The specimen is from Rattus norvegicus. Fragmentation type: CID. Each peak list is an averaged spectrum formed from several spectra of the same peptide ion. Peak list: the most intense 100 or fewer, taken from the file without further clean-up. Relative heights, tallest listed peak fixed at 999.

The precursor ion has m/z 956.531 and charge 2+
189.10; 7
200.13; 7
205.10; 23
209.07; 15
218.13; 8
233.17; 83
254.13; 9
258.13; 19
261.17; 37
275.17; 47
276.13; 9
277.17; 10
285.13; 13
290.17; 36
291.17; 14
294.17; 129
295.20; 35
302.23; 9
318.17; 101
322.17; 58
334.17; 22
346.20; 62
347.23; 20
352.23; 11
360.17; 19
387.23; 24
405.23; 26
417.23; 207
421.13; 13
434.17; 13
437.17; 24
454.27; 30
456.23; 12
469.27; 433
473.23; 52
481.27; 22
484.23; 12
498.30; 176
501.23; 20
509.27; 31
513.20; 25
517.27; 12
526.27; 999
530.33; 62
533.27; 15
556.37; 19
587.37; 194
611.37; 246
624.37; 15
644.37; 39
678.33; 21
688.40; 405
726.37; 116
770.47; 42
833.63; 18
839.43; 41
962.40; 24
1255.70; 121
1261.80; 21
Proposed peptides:
1. E(pyro)PLFGISTGNIITGLAAGAK | fairly high, 90%
Mods: cyclisation to pyroglutamate on E1
Elemental formula: C87H142N22O26
Calculated mass: 1911.0466 Da
Intensity explained: 56%
Cleavages seen: 9 of 19
Taxon: Rattus norvegicus
Matched peaks: 200.13 -> y_2-H2O, 258.13 -> y_3-NH3, 275.17 -> y_3, 294.17 -> a_3, 322.17 -> b_3, 346.20 -> y_4, 417.23 -> y_5, 526.27 -> b_5, 530.33 -> y_6, 587.37 -> y_7, 688.40 -> y_8, 726.37 -> b_7, 1255.70 -> y_14-H2O